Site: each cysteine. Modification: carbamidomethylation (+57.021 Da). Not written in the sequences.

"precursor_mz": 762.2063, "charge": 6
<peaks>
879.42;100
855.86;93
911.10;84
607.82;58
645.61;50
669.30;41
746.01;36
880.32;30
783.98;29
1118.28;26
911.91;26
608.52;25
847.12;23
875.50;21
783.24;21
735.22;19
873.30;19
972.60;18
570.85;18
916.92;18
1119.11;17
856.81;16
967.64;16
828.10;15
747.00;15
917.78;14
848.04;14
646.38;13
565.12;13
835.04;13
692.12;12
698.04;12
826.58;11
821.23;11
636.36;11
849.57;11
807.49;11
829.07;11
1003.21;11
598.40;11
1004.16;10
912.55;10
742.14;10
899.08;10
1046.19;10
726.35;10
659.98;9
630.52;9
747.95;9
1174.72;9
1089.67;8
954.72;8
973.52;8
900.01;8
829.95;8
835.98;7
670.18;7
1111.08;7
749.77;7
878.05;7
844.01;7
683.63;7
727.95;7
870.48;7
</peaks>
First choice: VVFEKPFGHDHLSAQQLASELGSFFQEEEMYRVDHYLGK
Confidence: 90%
Molecular formula: C208H303N53O62S; Theoretical neutral mass: 4567.1907 Da; Precursor error: +0.8 ppm; Intensity explained: 31%; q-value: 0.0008; Protein match: GDH/6PGL endoplasmic bifunctional protein (H6pd, Q8CFX1); Protein positions: 167-205
Fragment assignments: 835.04 (y13^2), 847.12 (b15^2), 855.86 (y21^3), 879.42 (y22^3), 899.08 (y14^2), 911.10 (b16^2), 967.64 (b17^2 or b26^3), 1003.21 (b18^2), 1089.67 (y17^2), 1111.08 (b20^2), 1174.72 (y19^2)

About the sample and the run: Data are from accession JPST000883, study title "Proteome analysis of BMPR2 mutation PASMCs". Taxon: Mus musculus. Conditions of this sample: material: pulmonary artery smooth muscle cells; treatment: hypoxia. Enzyme: trypsin. Analysis was carried out on Orbitrap Fusion ETD. Fragment tolerance: 0.5 m/z.